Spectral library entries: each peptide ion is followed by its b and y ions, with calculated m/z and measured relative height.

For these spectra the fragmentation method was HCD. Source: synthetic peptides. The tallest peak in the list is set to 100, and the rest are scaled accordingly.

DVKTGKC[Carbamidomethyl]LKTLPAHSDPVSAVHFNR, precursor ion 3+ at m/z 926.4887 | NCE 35
(175.12, 30) "y1"
(343.20, 8) "b3"
(436.23, 7) "y3"
(444.25, 11) "b4"
(513.78, 7) "y9++"
(573.29, 18) "y4"
(629.36, 5) "b6"
(672.36, 6) "y5"
(683.34, 12) "y12++"
(743.39, 8) "y6"
(767.38, 12) "y14++"
(775.43, 7) "b14++"
(818.95, 7) "b15++"
(823.92, 5) "y15++"
(830.43, 18) "y7"
(876.46, 12) "b16++"
(929.50, 6) "y8"
(1026.55, 100) "y9"
(1030.57, 6) "b9"
(1141.57, 14) "y10"
(1228.61, 25) "y11"
(1533.76, 6) "y14"

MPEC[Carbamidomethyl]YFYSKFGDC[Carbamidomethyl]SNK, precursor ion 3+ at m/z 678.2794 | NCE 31
(147.11, 44) "y1"
(229.10, 8) "b2"
(261.16, 22) "y2"
(348.19, 18) "y3"
(358.14, 19) "b3"
(414.17, 7) "y7++"
(478.22, 14) "y8++"
(508.22, 41) "y4"
(518.17, 6) "b4"
(521.73, 13) "y9++"
(603.27, 14) "y10++"
(623.25, 11) "y5"
(676.80, 19) "y11++"
(677.29, 12) "b10++"
(680.27, 71) "y6"
(758.33, 15) "y12++"
(763.31, 3) "b12++"
(827.34, 100) "y7"
(838.35, 38) "y13++"
(902.87, 33) "y14++"
(951.40, 54) "y15++"
(955.43, 24) "y8"
(1042.46, 41) "y9"
(1205.53, 31) "y10"
(1206.50, 17) "b9"
(1352.59, 17) "y11"
(1353.56, 11) "b10"
(1515.66, 7) "y12"

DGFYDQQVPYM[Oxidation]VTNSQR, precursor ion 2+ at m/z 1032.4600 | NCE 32
(173.06, 1) "b2"
(175.12, 6) "y1"
(303.18, 2) "y2"
(320.12, 27) "b3"
(390.21, 6) "y3"
(483.19, 8) "b4"
(504.25, 7) "y4"
(556.26, 3) "y9++"
(598.21, 7) "b5"
(605.30, 15) "y5"
(704.37, 8) "y6"
(726.27, 6) "b6"
(851.40, 3) "y7"
(854.33, 12) "b7"
(953.40, 7) "b8"
(1014.47, 3) "y8"
(1111.52, 100) "y9"
(1210.59, 15) "y10"
(1338.65, 5) "y11"
(1466.71, 2) "y12"
(1581.73, 2) "y13"

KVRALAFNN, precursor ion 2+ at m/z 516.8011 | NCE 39
(133.06, 100) "y1"
(228.17, 2) "b2"
(247.10, 35) "y2"
(284.70, 6) "b5++"
(320.22, 19) "b6++"
(384.27, 17) "b3"
(393.75, 14) "b7++"
(394.17, 2) "y3"
(450.77, 6) "b8++"
(455.31, 10) "b4"
(568.39, 34) "b5"
(639.43, 95) "b6"
(786.50, 56) "b7"
(805.43, 7) "y7"
(900.54, 36) "b8"
(904.50, 10) "y8"